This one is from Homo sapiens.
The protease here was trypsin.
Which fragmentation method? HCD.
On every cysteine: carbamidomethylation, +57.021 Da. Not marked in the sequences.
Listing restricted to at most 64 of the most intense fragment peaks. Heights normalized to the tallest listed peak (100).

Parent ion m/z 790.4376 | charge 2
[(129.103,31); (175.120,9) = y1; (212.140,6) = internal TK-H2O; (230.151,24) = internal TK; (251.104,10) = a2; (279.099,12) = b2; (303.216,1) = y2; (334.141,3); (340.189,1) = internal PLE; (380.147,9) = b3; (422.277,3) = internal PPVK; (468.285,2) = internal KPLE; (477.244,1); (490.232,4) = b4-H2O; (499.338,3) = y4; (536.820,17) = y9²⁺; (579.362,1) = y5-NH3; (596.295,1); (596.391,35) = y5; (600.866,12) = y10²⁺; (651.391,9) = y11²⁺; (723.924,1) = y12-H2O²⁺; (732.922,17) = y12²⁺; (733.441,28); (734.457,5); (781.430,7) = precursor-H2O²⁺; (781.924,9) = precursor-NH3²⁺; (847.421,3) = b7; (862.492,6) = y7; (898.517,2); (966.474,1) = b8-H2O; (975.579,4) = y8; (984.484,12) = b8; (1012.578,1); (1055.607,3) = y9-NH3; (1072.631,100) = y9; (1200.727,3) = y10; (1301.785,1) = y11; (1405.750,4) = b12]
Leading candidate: DYTKPLEHPPVKR
Chance of being right: 99%
Alternative assignments: none close
Mods: none
Theoretical neutral mass: 1578.8518 Da
Intensity explained: 82%
Protein's organism: Homo sapiens
Order not fixed by the main ion series: P10-V11